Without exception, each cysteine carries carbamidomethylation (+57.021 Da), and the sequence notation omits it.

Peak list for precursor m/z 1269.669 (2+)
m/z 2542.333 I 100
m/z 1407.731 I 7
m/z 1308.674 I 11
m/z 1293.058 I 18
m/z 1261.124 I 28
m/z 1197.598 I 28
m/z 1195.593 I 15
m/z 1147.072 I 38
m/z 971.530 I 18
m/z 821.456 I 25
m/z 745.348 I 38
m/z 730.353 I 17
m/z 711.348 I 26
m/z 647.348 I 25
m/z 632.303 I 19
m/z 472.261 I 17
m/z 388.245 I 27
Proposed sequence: VLATSGCDLLTVHAEPQVMQAAVK
Reliability: low
Identified fragments: y6 = 647.348, y9 = 971.530, y12 = 1308.674, y13 = 1407.731, b22(2+) = 1147.072, precursor-17(2+) = 1261.124

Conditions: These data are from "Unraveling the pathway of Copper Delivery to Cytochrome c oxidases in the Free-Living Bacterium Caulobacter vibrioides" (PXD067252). The sample is from Caulobacter vibrioides NA1000. Experimental condition: strain: NA1000; material: whole cells. The protease used was trypsin. Acquisition was done on timsTOF Pro.